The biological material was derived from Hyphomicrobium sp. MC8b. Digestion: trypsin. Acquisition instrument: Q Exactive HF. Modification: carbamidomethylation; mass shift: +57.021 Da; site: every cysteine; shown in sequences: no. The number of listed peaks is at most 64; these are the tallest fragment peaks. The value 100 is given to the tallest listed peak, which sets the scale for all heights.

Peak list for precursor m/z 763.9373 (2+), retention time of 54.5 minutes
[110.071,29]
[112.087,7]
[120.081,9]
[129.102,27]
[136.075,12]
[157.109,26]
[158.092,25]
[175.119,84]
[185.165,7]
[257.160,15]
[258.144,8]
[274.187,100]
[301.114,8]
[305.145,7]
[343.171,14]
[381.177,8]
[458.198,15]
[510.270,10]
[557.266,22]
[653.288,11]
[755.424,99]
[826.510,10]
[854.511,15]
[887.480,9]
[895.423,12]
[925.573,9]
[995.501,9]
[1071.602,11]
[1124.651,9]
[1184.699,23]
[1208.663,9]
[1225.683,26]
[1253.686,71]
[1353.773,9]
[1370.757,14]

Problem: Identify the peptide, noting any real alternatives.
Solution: RGELALTLVNGEVR
ID confidence: 0.99

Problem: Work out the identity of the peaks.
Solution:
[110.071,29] unassigned
[112.087,7] immonium R-NH3
[120.081,9] unassigned
[129.102,27] unassigned
[136.075,12] unassigned
[157.109,26] y1-H2O
[158.092,25] y1-NH3
[175.119,84] y1
[185.165,7] unassigned
[257.160,15] y2-NH3
[258.144,8] unassigned
[274.187,100] y2
[301.114,8] internal NGE
[305.145,7] unassigned
[343.171,14] b3
[381.177,8] unassigned
[458.198,15] unassigned
[510.270,10] b5-NH3
[557.266,22] y5-NH3
[653.288,11] unassigned
[755.424,99] parent-NH3++
[826.510,10] a8
[854.511,15] b8
[887.480,9] y8
[895.423,12] unassigned
[925.573,9] unassigned
[995.501,9] unassigned
[1071.602,11] y10
[1124.651,9] b11
[1184.699,23] y11
[1208.663,9] unassigned
[1225.683,26] a12
[1253.686,71] b12
[1353.773,9] unassigned
[1370.757,14] y13

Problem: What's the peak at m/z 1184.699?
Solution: The peak at m/z 1184.699 is assigned to y11, which represents the last 11 residues (LALTLVNGEVR), charge 1+.

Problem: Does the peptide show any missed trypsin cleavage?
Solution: The sequence shows 1: after R1.

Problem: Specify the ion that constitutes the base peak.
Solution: The peak at m/z 274.187 is assigned to y2, which represents the last 2 residues (VR), charge 1+.